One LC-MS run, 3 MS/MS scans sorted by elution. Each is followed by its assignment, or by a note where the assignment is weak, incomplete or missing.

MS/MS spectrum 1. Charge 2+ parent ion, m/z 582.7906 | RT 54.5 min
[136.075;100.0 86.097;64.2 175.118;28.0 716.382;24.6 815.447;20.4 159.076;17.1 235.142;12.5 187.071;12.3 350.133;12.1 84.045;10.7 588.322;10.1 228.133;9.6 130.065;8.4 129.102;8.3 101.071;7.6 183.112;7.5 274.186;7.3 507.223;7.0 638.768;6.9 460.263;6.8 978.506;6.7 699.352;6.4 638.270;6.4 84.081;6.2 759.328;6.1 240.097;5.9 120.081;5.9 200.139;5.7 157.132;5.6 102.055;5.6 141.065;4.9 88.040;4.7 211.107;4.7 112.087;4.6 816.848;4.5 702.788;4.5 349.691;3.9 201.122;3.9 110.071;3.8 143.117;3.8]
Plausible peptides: {"SAATLM[+15.9949]NERR": "35%", "something else": "65%"}
Interpreted peaks:
[136.075;100.0[?] 86.097;64.2[imm. L/I] 175.118;28.0[y1] 716.382;24.6[?] 815.447;20.4[?] 159.076;17.1[b2] 235.142;12.5[?] 187.071;12.3[?] 350.133;12.1[?] 84.045;10.7[imm. E-H2O] 588.322;10.1[?] 228.133;9.6[?] 130.065;8.4[?] 129.102;8.3[?] 101.071;7.6[?] 183.112;7.5[?] 274.186;7.3[?] 507.223;7.0[?] 638.768;6.9[?] 460.263;6.8[y3] 978.506;6.7[?] 699.352;6.4[?] 638.270;6.4[?] 84.081;6.2[?] 759.328;6.1[?] 240.097;5.9[?] 120.081;5.9[?] 200.139;5.7[?] 157.132;5.6[?] 102.055;5.6[imm. E] 141.065;4.9[b2-H2O] 88.040;4.7[?] 211.107;4.7[?] 112.087;4.6[imm. R-NH3] 816.848;4.5[?] 702.788;4.5[?] 349.691;3.9[?] 201.122;3.9[?] 110.071;3.8[?] 143.117;3.8[?]]

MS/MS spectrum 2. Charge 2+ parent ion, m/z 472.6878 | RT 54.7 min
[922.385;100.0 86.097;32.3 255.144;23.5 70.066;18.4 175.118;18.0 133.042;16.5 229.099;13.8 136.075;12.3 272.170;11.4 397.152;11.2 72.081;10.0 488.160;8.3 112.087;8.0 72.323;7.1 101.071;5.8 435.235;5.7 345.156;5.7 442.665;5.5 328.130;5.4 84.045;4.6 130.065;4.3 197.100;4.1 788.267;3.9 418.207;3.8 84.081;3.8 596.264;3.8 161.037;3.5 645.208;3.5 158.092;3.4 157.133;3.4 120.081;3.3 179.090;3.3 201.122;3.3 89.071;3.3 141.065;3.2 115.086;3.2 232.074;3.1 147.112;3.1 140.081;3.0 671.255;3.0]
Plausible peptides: no reliable match

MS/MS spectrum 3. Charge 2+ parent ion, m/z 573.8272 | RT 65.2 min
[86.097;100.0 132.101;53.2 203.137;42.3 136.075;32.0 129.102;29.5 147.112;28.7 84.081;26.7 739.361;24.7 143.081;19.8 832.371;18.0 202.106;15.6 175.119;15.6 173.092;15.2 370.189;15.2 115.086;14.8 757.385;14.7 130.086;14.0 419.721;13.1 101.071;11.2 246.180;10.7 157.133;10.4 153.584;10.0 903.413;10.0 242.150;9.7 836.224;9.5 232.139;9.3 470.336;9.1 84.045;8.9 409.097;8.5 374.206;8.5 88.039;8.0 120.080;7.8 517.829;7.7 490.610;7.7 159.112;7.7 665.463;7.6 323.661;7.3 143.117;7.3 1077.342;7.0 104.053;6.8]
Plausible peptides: no reliable match

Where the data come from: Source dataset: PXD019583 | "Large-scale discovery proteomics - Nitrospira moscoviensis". organism=Nitrospira moscoviensis. Digestion protease: trypsin. Which instrument? Q Exactive.